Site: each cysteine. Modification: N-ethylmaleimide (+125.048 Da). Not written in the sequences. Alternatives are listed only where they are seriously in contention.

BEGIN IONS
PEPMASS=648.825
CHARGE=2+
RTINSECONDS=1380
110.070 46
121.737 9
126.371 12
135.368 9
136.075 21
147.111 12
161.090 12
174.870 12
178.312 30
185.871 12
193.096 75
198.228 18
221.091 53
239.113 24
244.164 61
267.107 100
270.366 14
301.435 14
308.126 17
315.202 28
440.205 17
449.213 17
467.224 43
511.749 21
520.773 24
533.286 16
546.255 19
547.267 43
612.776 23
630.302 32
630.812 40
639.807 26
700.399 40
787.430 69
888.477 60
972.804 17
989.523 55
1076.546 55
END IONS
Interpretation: GYSTTSGTQVAPK - secure, 99%
Modified residues: none
Molecular formula: C55H89N15O21
Calculated monoisotopic mass: 1295.6357 Da
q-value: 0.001
Protein's organism: Rhodotorula toruloides
Residues the ladder does not order: G1-Y2, G7-V10
Fragment annotation: 136.075 (immonium Y), 147.111 (y1), 193.096 (a2), 221.091 (b2), 244.164 (y2), 308.126 (b3), 315.202 (y3), 700.399 (y7), 787.430 (y8), 888.477 (y9), 989.523 (y10), 1076.546 (y11)

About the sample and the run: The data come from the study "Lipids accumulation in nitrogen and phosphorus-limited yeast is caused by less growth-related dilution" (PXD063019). The study covers Yarrowia lipolytica and Rhodotorula toruloides. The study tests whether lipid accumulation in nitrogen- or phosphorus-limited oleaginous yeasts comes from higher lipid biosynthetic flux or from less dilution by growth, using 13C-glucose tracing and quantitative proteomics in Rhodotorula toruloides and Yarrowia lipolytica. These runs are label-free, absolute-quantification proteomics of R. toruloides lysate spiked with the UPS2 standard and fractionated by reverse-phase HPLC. Sample details: strain: IFO0880; material: cells; method: label-free data-dependent acquisition, Orbitrap Fusion Lumos. Digestion of the proteins employed trypsin. Fragmentation mode: HCD.